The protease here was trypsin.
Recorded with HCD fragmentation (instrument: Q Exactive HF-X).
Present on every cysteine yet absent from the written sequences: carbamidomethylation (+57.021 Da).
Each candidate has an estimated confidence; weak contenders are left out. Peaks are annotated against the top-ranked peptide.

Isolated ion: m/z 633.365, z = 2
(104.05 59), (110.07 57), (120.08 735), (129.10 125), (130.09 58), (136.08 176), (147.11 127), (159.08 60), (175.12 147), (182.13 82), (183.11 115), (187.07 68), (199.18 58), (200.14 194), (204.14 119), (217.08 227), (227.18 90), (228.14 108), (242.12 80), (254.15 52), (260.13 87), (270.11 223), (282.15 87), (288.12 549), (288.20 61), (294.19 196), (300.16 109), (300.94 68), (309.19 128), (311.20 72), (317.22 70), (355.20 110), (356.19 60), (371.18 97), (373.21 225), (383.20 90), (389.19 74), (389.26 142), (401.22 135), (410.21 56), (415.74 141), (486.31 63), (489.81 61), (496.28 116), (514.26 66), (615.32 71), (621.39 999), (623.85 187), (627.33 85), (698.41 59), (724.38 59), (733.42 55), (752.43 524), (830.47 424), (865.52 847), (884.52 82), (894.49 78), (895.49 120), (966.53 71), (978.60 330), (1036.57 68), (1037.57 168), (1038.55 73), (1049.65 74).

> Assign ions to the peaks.
175.12 y1 +R
288.20 y2 +I
621.39 y5 +PHV
311.20 y5(2+)
752.43 y6 +M
865.52 y7 +L
978.60 y8 +I
489.81 y8(2+)
1049.65 y9 +A
217.08 b2 +TN[Deamidated]
288.12 b3 +A
270.11 b3-H2O
383.20 b4-H2O
496.28 b5-H2O
627.33 b6-H2O
724.38 b7-H2O
260.13 a3
159.08 int N[Deamidated]A-CO
187.07 int N[Deamidated]A
199.18 int IL-CO
227.18 int IL
300.16 int N[Deamidated]AI
104.05 imm. M
110.07 imm. H

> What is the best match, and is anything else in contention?
TN[Deamidated]AILMPHVIR
Conf.: 98%
Next best: nothing close

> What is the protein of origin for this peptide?
Aldehyde-alcohol dehydrogenase (CKN69_12380, A0A2R8A1J6, Carnobacterium divergens), residues 745 to 755 (not unique: other genes encoding it, 1).

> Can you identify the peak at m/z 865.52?
The peak at m/z 865.52 is assigned to y7, which represents the last 7 residues (LMPHVIR), charge 1+.